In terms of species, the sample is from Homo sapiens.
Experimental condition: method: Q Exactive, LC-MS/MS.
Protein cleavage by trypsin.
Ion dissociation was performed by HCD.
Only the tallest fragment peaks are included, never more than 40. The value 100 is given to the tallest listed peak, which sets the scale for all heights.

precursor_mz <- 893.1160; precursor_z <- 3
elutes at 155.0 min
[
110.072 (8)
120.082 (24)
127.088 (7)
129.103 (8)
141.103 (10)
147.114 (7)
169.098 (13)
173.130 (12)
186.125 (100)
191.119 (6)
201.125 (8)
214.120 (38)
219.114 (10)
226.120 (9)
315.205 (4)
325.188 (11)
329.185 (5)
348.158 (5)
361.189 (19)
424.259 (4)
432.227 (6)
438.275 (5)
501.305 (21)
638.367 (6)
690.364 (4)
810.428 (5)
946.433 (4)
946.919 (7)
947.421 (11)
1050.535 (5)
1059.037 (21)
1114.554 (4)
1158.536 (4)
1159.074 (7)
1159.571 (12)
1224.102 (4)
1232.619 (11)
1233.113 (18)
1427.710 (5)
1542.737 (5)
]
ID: NVFAEPQVLHN(+0.98)GLVMEMEHPTVGK (fairly confident, 90%)
Error: +8.3 ppm; Matched intensity: 84%; Cleavages seen: 10 of 23; Source protein: Succinyl-CoA:glutarate CoA-transferase (SUGCT, Q9HAC7); Location: 357-380; Species: Homo sapiens; Order not fixed by the main ion series: N1-V2, P6-H10, G12-V14, M15-E18, P20-G23
Annotation:
186.13: a2
214.12: b2
120.08: imm(F)
1059.04: y19++
501.31: y5
361.19: b3
1233.11: y22++ iso1
173.13: internal-TV-CO
1159.57: y21++ iso1
1232.62: y22++
325.19: internal-PQV
219.11: internal-FA
226.12: internal-PQ
201.13: internal-TV
110.07: imm(H)
129.10: y1-H2O
147.11: y1
1159.07: y21++
638.37: y6
191.12: internal-FA-CO
432.23: b4
348.16: internal-FAE
1427.71: y13
438.28: internal-PQVL
1542.74: y14
1114.55: y20-H2O++
690.36: internal-PQVLHN(+0.98)
1224.10: y22-NH3++
1158.54: y10